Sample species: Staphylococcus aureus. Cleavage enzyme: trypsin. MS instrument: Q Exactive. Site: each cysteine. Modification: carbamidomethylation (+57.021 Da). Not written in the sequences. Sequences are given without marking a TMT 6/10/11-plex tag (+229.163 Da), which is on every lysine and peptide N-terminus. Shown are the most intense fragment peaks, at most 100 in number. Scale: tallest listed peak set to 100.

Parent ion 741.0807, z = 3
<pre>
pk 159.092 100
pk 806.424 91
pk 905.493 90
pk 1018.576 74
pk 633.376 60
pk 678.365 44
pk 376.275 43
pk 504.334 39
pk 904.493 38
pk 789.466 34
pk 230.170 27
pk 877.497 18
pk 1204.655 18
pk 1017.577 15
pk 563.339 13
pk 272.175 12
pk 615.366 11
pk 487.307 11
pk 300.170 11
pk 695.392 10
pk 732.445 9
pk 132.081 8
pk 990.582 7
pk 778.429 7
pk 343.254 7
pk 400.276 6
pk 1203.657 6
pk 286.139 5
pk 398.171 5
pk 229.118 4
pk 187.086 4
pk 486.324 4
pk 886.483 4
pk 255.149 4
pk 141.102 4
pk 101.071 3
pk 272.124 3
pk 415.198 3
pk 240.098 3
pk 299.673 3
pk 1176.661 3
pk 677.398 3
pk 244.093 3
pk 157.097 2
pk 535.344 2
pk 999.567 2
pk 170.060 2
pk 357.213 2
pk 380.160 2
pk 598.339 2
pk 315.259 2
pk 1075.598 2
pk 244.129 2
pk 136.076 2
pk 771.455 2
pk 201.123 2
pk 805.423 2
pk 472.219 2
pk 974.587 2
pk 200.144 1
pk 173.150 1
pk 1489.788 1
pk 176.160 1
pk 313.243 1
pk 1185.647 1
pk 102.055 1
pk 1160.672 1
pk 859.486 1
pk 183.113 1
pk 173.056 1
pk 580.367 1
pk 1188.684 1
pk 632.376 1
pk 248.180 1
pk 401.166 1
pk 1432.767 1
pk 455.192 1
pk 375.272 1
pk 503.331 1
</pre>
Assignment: LGYDQVLWLDGVEQK - confident
Precursor mass error: +0.3 ppm
Matched intensity: 92%
Backbone bonds with an ion: 14 of 14
Residues the ladder does not order: none
Fragment matches:
376.275,y1
504.334,y2
633.376,y3
732.445,y4
789.466,y5
904.493,y6
1017.577,y7
1203.657,y8
343.254,b1
400.276,b2
563.339,b3
678.365,b4
806.424,b5
905.493,b6
1018.576,b7
1204.655,b8
1432.767,b10
1489.788,b11
486.324,y2-H2O
487.307,y2-NH3
615.366,y3-H2O
771.455,y5-H2O
886.483,y6-H2O
999.567,y7-H2O
1185.647,y8-H2O
315.259,a1
535.344,a3
778.429,a5
877.497,a6
990.582,a7
1176.661,a8
157.097,internal GV
173.056,internal DG
201.123,internal LD-CO
229.118,internal LD
244.093,internal DQ
272.124,internal DGV
272.175,internal LW-CO
286.139,internal LDG
300.170,internal LW
401.166,internal DGVE
415.198,internal WLD
472.219,internal WLDG
101.071,Q immonium
102.055,E immonium
136.076,Y immonium
159.092,W immonium
230.170,intact tag